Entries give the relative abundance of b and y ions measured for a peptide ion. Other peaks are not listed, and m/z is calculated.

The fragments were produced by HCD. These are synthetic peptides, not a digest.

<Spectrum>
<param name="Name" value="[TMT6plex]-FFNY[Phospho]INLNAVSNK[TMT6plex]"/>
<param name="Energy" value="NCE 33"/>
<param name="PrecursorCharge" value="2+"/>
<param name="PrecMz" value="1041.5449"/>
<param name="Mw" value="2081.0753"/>
<masses>376.28 377.24 490.32 524.31 577.35 638.35 676.42 747.46 861.50 881.38 974.58 994.46 1088.63 1108.51 1201.71 1221.59 1335.63 1406.67 1444.74 1505.74 1558.78 1705.85</masses>
<heights>50 73 29 42 100 31 33 35 44 40 19 39 42 31 21 22 16 21 8 22 12 15</heights>
<assignment>"y1" "b1" "y2" "b2" "y3" "b3" "y4" "y5" "y6" "b4" "y7" "b5" "y8" "b6" "y9" "b7" "b8" "b9" "y10" "b10" "y11" "y12"</assignment>
</Spectrum>

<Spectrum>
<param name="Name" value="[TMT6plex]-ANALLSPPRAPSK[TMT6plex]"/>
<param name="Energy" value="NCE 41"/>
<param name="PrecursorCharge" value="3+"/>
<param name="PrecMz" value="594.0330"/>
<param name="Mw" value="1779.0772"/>
<masses>280.68 301.21 376.28 415.25 442.78 463.31 486.29 491.31 534.82 560.36 575.35 591.36 599.37 610.87 631.40 647.91 683.42 712.46 740.45 799.49 884.55 981.60 1068.64 1181.72 1294.80</masses>
<heights>5 31 33 37 3 13 75 28 7 70 20 9 100 2 47 7 11 56 15 50 5 19 13 12 5</heights>
<assignment>"y3(2+)" "b1" "y1" "b2" "y6(2+)" "y2" "b3" "y7(2+)" "y8(2+)" "y3" "b9(2+)" "y9(2+)" "b4" "b10(2+)" "y4" "y10(2+)" "y11(2+)" "b5" "y12(2+)" "b6" "y6" "y7" "y8" "y9" "y10"</assignment>
</Spectrum>

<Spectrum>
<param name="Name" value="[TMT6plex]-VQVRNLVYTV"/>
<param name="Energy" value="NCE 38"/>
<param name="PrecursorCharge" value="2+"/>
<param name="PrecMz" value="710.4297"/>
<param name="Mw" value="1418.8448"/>
<masses>118.09 219.13 329.24 382.20 413.76 457.30 470.30 519.83 556.37 601.37 651.89 712.47 826.51 864.49 939.59 963.56 1038.66 1091.62 1201.73</masses>
<heights>8 58 37 8 46 33 71 100 21 84 55 4 3 8 10 8 22 27 8</heights>
<assignment>"y1" "y2" "b1" "y3" "b5(2+)" "b2" "b6(2+)" "b7(2+)" "b3" "b8(2+)" "b9(2+)" "b4" "b5" "y7" "b6" "y8" "b7" "y9" "b8"</assignment>
</Spectrum>

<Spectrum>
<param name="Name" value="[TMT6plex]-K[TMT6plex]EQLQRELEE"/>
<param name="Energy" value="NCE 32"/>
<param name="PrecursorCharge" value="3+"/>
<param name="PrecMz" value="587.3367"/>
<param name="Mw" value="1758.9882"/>
<masses>148.06 277.10 294.22 358.74 422.77 479.31 543.34 587.43 621.39 675.33 685.91 742.45 806.97 916.47 1044.53 1173.57</masses>
<heights>31 6 19 45 34 26 32 100 5 5 12 8 6 8 14 7</heights>
<assignment>"y1" "y2" "b1(2+)" "b2(2+)" "b3(2+)" "b4(2+)" "b5(2+)" "b1" "b6(2+)" "y5" "b7(2+)" "b8(2+)" "b9(2+)" "y7" "y8" "y9"</assignment>
</Spectrum>